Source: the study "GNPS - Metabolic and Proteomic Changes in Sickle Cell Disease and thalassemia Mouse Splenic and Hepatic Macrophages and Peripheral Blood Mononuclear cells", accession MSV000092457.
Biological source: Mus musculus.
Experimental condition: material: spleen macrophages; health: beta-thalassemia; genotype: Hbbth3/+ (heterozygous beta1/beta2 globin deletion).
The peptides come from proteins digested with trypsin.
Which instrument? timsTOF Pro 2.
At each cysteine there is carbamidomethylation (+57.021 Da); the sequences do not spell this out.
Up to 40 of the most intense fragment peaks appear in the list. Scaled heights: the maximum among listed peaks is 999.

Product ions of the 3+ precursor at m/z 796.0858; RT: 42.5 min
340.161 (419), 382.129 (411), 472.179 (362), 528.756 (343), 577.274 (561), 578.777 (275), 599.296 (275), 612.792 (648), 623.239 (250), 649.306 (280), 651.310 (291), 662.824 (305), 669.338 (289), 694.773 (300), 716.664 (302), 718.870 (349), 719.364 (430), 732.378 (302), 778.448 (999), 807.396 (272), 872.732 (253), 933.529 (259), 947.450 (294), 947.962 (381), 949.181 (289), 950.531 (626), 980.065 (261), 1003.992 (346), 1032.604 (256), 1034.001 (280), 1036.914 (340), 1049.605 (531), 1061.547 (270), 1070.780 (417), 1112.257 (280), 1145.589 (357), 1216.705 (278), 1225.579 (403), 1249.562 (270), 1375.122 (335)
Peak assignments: 577.27 = b10^2, 612.79 = b11^2, 669.34 = b12^2, 718.87 = b13^2, 778.45 = y8, 950.53 = y10, 1049.61 = y11, 1216.71 = y13-NH3
Match: PLHYFGFGYAALVATGGIIGYAK
Confidence in the match: possible
Other candidates: none
Measured neutral mass: 2385.236 Da